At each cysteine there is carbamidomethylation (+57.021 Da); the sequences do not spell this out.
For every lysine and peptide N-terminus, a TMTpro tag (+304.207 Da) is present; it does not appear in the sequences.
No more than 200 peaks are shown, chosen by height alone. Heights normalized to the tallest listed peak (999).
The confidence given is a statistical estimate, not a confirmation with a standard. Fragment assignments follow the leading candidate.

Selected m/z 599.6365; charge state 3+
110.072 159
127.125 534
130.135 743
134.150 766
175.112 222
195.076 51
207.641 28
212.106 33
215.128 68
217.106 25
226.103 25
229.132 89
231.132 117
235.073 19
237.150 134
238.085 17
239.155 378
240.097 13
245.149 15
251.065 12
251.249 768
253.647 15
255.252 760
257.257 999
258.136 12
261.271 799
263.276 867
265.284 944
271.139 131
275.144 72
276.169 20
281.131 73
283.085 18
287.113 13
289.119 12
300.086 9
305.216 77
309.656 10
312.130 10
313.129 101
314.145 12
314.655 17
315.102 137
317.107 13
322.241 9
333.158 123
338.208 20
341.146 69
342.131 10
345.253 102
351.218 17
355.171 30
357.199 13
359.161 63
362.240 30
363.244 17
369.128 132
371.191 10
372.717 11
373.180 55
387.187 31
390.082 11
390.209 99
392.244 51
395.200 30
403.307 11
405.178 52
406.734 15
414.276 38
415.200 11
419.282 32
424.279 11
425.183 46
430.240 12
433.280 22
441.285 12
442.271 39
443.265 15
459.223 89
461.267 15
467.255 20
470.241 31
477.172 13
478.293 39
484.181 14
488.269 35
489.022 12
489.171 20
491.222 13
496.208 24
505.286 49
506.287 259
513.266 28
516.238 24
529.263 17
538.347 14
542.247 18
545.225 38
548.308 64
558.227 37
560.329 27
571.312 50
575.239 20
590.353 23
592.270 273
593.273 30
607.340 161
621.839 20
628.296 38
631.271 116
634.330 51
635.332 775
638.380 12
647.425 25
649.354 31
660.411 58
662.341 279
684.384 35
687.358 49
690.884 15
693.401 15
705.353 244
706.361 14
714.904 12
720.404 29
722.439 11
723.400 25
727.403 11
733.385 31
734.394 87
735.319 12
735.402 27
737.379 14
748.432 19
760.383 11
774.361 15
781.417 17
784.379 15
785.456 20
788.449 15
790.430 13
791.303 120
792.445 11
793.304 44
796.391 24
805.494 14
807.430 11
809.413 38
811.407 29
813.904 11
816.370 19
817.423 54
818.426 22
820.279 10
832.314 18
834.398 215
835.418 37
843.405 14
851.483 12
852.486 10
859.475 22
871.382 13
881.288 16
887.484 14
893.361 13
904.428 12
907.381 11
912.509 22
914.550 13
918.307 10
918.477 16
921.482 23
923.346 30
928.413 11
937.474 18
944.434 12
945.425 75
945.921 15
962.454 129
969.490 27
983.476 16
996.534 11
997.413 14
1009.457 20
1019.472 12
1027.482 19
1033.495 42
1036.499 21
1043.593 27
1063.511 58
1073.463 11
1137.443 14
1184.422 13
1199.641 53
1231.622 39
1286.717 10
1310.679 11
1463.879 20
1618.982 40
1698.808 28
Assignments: y2 +TR = 276.17; y3 +N = 390.21; y5 +SD = 592.27; y6 +I = 705.35; y7 +E = 834.40; y8 +Q = 962.45; y9 +T = 1063.51; b1 +S = 392.24; b2 +N = 506.29; b3 +E = 635.33; b4 +V = 734.39; y3-NH3 = 373.18; y5-NH3 = 575.24; y7-H2O = 816.37; y8-H2O = 944.43; y8-NH3 = 945.43; b5-H2O = 817.42; a2 = 478.29; a3 = 607.34; internal SDN = 317.11; internal QEI = 371.19; tag ion = 305.22; tag reporter = 127.13; tag reporter = 130.14; tag reporter = 134.15; y5+i = 593.27; y6+i = 706.36; b4+i = 735.40; b5-H2O+i = 818.43
Leading candidate: SNEVTQEISDNTR - firm
Elemental formula: C66[13C]7H122N20[15N]2O30 | Calculated monoisotopic mass: 1795.8873 Da | Explained intensity: 31% | Cleavages seen: 10 of 12 | Protein match: Mitogen-activated protein kinase kinase kinase kinase (Map4k3, A0A9J7JPE2) | Species: Cricetulus griseus | Measured neutral mass: 1795.888 Da | Stretches of unproven order: S9-D10, T12-R13

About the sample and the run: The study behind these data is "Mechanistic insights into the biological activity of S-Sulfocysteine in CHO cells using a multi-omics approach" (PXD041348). Organism(s): Cricetulus griseus. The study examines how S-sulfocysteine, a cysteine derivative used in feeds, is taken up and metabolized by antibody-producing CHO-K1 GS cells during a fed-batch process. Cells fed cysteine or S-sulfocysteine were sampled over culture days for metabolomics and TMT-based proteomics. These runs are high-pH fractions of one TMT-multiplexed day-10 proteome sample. Experimental condition: run type: fraction series; strain: CHO-K1 GS; material: cells; extract: tryptic peptides, high pH reversed-phase fraction; fraction: fraction 1. The digestion used trypsin. These spectra were measured on timsTOF Pro.